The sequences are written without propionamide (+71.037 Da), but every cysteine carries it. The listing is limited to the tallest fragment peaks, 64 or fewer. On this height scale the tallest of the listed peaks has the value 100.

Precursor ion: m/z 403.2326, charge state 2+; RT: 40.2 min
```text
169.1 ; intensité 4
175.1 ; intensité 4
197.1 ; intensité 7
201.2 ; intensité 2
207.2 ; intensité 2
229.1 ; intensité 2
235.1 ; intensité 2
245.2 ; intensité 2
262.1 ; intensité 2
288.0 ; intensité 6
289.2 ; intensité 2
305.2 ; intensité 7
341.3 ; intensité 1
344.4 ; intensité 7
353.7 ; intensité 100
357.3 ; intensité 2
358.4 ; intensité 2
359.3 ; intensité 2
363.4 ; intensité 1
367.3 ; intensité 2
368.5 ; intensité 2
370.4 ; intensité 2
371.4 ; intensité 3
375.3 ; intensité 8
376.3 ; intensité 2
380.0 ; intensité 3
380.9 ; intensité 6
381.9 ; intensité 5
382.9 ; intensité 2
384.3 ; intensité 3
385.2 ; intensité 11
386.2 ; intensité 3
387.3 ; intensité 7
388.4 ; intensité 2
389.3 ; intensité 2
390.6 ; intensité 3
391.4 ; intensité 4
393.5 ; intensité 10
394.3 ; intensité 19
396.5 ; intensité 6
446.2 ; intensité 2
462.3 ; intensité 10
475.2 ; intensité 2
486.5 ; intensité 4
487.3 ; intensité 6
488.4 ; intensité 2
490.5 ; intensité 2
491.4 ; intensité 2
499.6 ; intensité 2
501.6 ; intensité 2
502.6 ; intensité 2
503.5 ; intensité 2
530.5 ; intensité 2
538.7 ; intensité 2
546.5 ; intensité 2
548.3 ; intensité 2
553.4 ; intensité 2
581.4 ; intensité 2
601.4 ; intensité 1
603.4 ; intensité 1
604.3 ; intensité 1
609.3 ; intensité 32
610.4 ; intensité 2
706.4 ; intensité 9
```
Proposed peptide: VPFSISR
ID confidence: 0.99
Modifications: none | Elemental formula: C37H60N10O10 | Theoretical neutral mass: 804.4494 Da | Bond coverage: 5 of 6 | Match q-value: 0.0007 | Species: Clostridioides difficile | Precursor neutral mass: 804.451 Da | Stretches of unproven order: I5-S6
Fragment assignments:
```text
169.1 ; intensité 4 a2
175.1 ; intensité 4 y1
197.1 ; intensité 7 b2
201.2 ; intensité 2 none
207.2 ; intensité 2 none
229.1 ; intensité 2 none
235.1 ; intensité 2 none
245.2 ; intensité 2 none
262.1 ; intensité 2 none
288.0 ; intensité 6 none
289.2 ; intensité 2 none
305.2 ; intensité 7 y5²⁺
341.3 ; intensité 1 none
344.4 ; intensité 7 none
353.7 ; intensité 100 y6²⁺
357.3 ; intensité 2 none
358.4 ; intensité 2 none
359.3 ; intensité 2 none
363.4 ; intensité 1 none
367.3 ; intensité 2 none
368.5 ; intensité 2 none
370.4 ; intensité 2 none
371.4 ; intensité 3 none
375.3 ; intensité 8 y3
376.3 ; intensité 2 y3 M+1
380.0 ; intensité 3 none
380.9 ; intensité 6 none
381.9 ; intensité 5 none
382.9 ; intensité 2 none
384.3 ; intensité 3 none
385.2 ; intensité 11 none
386.2 ; intensité 3 none
387.3 ; intensité 7 none
388.4 ; intensité 2 none
389.3 ; intensité 2 none
390.6 ; intensité 3 none
391.4 ; intensité 4 none
393.5 ; intensité 10 none
394.3 ; intensité 19 precursor-H2O²⁺
396.5 ; intensité 6 none
446.2 ; intensité 2 none
462.3 ; intensité 10 y4
475.2 ; intensité 2 none
486.5 ; intensité 4 none
487.3 ; intensité 6 none
488.4 ; intensité 2 none
490.5 ; intensité 2 none
491.4 ; intensité 2 none
499.6 ; intensité 2 none
501.6 ; intensité 2 none
502.6 ; intensité 2 none
503.5 ; intensité 2 none
530.5 ; intensité 2 none
538.7 ; intensité 2 none
546.5 ; intensité 2 none
548.3 ; intensité 2 none
553.4 ; intensité 2 none
581.4 ; intensité 2 none
601.4 ; intensité 1 none
603.4 ; intensité 1 none
604.3 ; intensité 1 none
609.3 ; intensité 32 y5
610.4 ; intensité 2 y5 M+1
706.4 ; intensité 9 y6
```

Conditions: Derived from Clostridioides difficile 630. The sample: strain: 630Δerm; material: cells; extract: cytosolic protein fraction; medium: brain heart infusion (BHI) complex medium; time: late exponential phase; internal standard: 15N-labelled cells grown on 15N-CDCM. Digestion of the proteins employed trypsin. Spectra were acquired by CID fragmentation; the instrument was LTQ Orbitrap Velos. Expect fragment mass errors of up to 0.5 m/z.